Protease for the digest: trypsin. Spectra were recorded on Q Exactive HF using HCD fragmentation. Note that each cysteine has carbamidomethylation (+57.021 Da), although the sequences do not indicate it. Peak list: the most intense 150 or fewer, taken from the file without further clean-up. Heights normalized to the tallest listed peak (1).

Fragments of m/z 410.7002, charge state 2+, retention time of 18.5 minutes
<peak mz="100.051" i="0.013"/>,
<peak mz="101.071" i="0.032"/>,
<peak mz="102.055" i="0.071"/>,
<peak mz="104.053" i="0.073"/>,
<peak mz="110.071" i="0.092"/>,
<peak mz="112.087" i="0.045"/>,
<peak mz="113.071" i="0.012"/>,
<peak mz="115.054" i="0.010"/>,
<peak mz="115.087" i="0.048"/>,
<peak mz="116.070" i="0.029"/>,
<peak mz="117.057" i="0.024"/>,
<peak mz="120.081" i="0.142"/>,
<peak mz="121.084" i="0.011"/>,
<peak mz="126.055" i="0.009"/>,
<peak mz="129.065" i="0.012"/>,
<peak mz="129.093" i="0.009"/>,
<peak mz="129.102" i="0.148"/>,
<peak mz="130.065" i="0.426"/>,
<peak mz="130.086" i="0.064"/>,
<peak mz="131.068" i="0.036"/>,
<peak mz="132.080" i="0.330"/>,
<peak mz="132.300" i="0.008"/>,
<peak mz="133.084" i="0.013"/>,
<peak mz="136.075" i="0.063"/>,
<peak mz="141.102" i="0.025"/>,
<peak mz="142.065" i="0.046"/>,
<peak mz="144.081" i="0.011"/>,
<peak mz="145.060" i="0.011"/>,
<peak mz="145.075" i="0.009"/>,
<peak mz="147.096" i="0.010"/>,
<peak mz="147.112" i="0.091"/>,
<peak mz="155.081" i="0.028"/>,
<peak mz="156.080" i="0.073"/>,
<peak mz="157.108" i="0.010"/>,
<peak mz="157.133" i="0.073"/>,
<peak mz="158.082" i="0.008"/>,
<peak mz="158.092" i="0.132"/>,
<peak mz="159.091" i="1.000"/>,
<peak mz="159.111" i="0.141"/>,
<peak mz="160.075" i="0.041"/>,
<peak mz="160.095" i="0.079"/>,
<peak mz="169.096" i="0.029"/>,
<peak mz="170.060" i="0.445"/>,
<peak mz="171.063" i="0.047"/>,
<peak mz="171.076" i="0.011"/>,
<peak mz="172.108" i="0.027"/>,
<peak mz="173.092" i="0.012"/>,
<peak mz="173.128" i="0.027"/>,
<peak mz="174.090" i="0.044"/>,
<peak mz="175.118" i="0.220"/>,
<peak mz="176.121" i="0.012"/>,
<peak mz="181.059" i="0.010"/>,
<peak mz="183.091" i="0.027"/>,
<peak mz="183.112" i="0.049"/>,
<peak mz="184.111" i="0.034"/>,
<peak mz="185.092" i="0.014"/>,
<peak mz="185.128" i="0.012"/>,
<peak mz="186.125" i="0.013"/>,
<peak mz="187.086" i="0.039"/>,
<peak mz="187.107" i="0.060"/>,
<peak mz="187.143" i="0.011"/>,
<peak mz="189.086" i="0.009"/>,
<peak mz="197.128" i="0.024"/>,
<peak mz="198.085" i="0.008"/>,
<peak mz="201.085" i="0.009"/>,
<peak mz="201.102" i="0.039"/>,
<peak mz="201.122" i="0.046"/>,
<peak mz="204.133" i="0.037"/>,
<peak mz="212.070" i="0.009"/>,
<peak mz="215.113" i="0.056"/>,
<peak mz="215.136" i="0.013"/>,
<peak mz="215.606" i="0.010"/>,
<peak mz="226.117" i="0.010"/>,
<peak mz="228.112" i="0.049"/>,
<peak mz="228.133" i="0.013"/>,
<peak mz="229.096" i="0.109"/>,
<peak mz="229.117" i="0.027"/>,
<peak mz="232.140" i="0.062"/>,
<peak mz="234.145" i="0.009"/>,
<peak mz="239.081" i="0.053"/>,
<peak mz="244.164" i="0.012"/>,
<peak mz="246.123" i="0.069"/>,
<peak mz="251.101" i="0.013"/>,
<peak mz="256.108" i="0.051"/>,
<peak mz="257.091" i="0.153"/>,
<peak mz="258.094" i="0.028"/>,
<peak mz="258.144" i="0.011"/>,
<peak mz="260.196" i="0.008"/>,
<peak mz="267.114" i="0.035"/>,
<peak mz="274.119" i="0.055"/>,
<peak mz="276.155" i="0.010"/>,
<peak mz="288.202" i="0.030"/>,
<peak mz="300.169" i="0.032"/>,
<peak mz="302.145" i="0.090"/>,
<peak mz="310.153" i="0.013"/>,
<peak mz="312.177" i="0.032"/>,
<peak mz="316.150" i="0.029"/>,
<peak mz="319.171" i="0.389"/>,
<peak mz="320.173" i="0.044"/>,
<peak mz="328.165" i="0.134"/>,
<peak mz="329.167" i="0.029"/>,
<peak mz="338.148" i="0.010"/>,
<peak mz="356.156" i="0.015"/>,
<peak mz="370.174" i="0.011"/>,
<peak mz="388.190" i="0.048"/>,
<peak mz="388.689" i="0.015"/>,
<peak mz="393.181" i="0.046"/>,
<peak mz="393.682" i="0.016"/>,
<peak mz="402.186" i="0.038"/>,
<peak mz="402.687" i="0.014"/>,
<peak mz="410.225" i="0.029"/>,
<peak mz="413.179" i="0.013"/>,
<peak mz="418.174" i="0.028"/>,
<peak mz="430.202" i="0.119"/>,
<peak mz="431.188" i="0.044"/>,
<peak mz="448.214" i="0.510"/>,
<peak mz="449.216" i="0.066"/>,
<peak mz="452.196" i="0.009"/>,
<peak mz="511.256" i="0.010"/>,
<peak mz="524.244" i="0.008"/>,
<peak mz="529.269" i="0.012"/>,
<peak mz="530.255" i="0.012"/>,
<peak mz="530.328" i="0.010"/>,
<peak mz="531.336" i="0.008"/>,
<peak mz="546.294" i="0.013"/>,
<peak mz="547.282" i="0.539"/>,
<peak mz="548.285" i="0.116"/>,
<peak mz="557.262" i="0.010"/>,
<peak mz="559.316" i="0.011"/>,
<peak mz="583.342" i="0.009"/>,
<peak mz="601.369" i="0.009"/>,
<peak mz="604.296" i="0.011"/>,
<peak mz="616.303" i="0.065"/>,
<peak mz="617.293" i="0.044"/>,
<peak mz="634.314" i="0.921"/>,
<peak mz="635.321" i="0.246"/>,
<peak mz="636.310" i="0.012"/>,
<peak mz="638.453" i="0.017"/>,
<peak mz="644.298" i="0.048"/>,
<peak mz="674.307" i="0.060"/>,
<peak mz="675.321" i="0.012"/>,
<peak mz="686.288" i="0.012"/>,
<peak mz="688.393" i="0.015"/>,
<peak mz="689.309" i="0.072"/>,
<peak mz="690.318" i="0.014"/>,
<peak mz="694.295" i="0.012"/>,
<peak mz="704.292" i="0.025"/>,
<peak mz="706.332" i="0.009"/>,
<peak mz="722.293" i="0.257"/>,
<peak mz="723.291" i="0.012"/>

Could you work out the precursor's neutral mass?
Multiplying (m/z − 1.00728) by 2 gives a neutral mass of 819.386 Da.

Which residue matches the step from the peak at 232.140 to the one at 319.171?
The difference is 87.031, which corresponds to serine (S), residue mass 87.032.

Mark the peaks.
175.118: y1 +R, 232.140: y2 +G, 319.171: y3 +S, 448.214: y4 +E, 547.282: y5 +V, 634.314: y6 +S, 274.119: b2 +WS, 157.108: y1-H2O, 158.092: y1-NH3, 215.113: y2-NH3, 302.145: y3-NH3, 430.202: y4-H2O, 431.188: y4-NH3, 215.606: y4-H2O++, 529.269: y5-H2O, 530.255: y5-NH3, 616.303: y6-H2O, 617.293: y6-NH3, 256.108: b2-H2O, 246.123: a2, 402.186: prec-NH3++, 145.060: int(SG), 159.111: int(SV-CO), 169.096: int(SV-H2O), 187.107: int(SV), 201.122: int(VE-CO), 229.117: int(VE), 316.150: int(SVE), 102.055: imm. E, 112.087: imm. R-NH3, 159.091: imm. W, 160.095: imm. W M+1, 176.121: y1 M+1, 320.173: y3 M+1, 402.687: prec-NH3++ M+1, 449.216: y4 M+1, 548.285: y5 M+1, 635.321: y6 M+1

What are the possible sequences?
WSVESGR
Confidence in the match: very strong